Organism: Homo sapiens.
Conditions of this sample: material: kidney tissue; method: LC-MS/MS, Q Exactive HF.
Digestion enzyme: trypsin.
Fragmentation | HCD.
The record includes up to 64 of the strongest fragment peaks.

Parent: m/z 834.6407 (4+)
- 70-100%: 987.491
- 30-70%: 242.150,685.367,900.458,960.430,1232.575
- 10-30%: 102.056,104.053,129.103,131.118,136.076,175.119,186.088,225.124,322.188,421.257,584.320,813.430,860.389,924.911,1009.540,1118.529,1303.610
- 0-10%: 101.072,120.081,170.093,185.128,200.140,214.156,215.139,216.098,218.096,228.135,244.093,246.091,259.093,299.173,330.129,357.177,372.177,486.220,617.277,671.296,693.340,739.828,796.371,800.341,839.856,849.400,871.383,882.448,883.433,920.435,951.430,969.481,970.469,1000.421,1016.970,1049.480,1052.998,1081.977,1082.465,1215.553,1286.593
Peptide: LQDEGQEAEGEKYIEEALANMSSQTYVFR
Estimated confidence: 0.99
Molecular formula: C143H219N37O53S
Monoisotopic mass: 3334.5300 Da
Protein match: Antiviral innate immune response effector IFIT1 (IFIT1, P09914)
Protein positions: 227-255
Protein's organism: Homo sapiens
Measured neutral mass: 3334.534 Da
Identified fragments:
- y1, 175.119
- y2, 322.188
- y3, 421.257
- y4, 584.320
- y5, 685.367
- y6, 813.430
- y7, 900.458
- y8, 987.491
- y9, 1118.529
- y10, 1232.575
- y11, 1303.610
- b2, 242.150
- b3, 357.177
- b4, 486.220
- b6, 671.296
- b7, 800.341
- b8, 871.383
- b9, 1000.421
- b15^2+, 860.389
- b16^2+, 924.911
- b17^2+, 960.430
- b18^2+, 1016.970
- y7-H2O, 882.448
- y7-NH3, 883.433
- y8-H2O, 969.481
- y8-NH3, 970.469
- y10-NH3, 1215.553
- y11-NH3, 1286.593
- b2-NH3, 225.124
- b17-H2O^2+, 951.430
- a2, 214.156
- internal-AL, 185.128
- internal-GQ, 186.088
- internal-SQ, 216.098
- internal-NM-CO, 218.096
- internal-QD, 244.093
- internal-NM, 246.091
- internal-EE, 259.093
- internal-LAN, 299.173
- internal-EAE, 330.129
- internal-IEE, 372.177
- Q immonium, 101.072
- E immonium, 102.056
- M immonium, 104.053
- F immonium, 120.081
- Y immonium, 136.076